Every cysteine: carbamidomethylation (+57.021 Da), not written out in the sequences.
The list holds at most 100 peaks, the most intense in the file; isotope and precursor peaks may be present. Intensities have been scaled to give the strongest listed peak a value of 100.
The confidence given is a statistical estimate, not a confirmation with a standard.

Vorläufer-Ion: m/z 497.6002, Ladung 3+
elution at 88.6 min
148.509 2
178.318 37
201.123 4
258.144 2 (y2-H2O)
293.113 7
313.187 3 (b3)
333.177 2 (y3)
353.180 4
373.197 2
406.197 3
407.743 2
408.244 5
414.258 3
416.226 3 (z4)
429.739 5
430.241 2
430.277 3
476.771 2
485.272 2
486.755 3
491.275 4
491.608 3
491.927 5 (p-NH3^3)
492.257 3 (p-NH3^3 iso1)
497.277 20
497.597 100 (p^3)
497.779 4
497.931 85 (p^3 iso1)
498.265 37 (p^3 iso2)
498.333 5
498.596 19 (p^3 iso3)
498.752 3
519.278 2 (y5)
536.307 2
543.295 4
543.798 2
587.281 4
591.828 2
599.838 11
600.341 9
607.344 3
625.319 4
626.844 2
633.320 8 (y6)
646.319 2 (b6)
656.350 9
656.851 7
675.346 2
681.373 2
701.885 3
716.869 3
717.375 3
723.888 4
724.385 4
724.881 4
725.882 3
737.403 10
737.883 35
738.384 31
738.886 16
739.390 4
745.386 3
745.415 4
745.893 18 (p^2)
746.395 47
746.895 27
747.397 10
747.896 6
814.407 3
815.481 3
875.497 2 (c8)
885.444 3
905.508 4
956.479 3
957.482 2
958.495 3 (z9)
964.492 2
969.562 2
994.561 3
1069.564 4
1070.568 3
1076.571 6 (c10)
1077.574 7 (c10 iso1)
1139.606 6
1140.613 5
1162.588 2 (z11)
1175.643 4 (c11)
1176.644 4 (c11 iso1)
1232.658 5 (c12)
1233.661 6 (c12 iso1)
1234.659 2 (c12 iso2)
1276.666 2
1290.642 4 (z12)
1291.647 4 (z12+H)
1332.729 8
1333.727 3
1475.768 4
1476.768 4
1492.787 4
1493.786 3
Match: LAQFGEVLNSVGEK - 0.99
PTMs: none
Precursor mass error: +0.7 ppm
Explained intensity: 41%
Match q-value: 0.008
Observed mass: 1489.779 Da
Residues whose order the peaks leave open: L1-A2, F4-G5, V7-L8, E13-K14

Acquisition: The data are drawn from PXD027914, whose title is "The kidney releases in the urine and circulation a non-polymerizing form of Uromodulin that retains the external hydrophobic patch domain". Enzyme: trypsin. Peptide fragmentation: EThcD.